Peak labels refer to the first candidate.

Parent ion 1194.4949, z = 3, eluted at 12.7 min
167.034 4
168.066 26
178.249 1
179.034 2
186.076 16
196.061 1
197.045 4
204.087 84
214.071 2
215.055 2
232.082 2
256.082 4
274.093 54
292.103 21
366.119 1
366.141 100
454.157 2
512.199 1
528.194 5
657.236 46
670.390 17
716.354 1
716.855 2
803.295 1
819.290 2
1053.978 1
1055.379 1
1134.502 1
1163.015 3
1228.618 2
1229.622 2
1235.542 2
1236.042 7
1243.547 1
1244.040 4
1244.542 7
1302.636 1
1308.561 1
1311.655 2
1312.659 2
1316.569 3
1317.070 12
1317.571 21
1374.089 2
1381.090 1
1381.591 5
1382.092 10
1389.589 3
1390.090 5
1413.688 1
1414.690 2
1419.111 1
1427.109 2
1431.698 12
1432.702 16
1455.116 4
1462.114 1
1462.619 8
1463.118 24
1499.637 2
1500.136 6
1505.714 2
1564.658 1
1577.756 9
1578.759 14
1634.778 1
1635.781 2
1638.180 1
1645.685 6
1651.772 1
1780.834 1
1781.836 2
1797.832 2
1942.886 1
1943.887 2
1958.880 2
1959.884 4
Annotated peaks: none made
Proposed peptides: no confident match

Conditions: organism=Homo sapiens. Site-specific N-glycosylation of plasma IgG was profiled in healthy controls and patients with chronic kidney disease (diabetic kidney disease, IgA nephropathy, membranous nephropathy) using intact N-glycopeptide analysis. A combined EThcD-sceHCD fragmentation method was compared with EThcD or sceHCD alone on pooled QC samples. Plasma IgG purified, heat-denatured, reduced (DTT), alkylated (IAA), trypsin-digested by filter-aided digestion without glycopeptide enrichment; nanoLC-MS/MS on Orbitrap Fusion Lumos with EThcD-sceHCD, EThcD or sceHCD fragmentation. Protease used: trypsin. Fragmentation was carried out by HCD, with Orbitrap Fusion Lumos as the instrument.